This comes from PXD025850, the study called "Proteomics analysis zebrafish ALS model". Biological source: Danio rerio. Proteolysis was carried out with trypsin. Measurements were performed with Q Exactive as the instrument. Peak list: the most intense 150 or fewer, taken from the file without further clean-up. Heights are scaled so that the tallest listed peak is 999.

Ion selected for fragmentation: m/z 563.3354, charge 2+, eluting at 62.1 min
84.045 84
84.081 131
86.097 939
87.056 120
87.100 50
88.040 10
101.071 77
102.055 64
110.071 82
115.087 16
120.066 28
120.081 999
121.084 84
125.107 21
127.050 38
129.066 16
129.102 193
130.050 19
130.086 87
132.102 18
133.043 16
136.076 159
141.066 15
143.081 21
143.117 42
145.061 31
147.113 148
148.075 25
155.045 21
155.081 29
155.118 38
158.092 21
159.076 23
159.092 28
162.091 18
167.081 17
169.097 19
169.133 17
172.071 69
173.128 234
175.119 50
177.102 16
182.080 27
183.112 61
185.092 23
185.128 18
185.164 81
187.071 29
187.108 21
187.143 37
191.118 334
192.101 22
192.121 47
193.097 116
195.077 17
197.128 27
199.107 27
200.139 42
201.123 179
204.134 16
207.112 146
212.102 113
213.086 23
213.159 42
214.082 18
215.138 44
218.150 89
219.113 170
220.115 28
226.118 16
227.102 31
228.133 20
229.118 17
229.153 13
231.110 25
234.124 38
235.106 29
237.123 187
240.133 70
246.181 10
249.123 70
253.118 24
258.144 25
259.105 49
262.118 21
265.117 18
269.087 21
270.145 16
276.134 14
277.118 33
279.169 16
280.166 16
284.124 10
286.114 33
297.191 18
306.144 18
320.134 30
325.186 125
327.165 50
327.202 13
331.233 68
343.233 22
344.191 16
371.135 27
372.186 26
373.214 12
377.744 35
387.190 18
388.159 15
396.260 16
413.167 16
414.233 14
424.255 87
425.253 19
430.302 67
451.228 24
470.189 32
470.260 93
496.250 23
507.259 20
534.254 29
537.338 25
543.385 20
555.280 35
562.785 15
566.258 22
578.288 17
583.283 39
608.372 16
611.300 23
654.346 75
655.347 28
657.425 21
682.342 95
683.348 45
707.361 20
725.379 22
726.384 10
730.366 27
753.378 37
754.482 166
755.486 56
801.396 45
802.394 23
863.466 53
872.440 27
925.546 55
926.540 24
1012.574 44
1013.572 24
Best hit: LSGNPNIVIAK
Posterior probability: 99%
Molecular formula: C50H88N14O15
Calculated mass: 1124.6554 Da
Error: +0.8 ppm
Source protein: Protein disulfide-isomerase (pdia7, Q6NXB9)
Position in protein: 414-424
Fragment ions: 84.081: imm(K-NH3); 86.097: imm(L/I); 87.056: imm(N); 87.100: imm(L/I) 13C; 129.102: y1-H2O; 130.086: y1-NH3; 147.113: y1; 173.128: a2; 183.112: b2-H2O; 200.139: y2-H2O; 201.123: b2; 218.150: y2; 240.133: b3-H2O; 258.144: b3; 259.105: int SGN; 325.186: int PNI; 327.202: int NIV; 331.233: y3; 344.191: a4; 372.186: b4; 377.744: y7++; 424.255: int PNIV; 430.302: y4; 451.228: b5-H2O; 537.338: int PNIVI; 543.385: y5; 566.258: b6-NH3; 583.283: b6; 608.372: int PNIVIA; 657.425: y6; 754.482: y7; 755.486: y7 13C; 925.546: y9; 1012.574: y10; 1013.572: y10 13C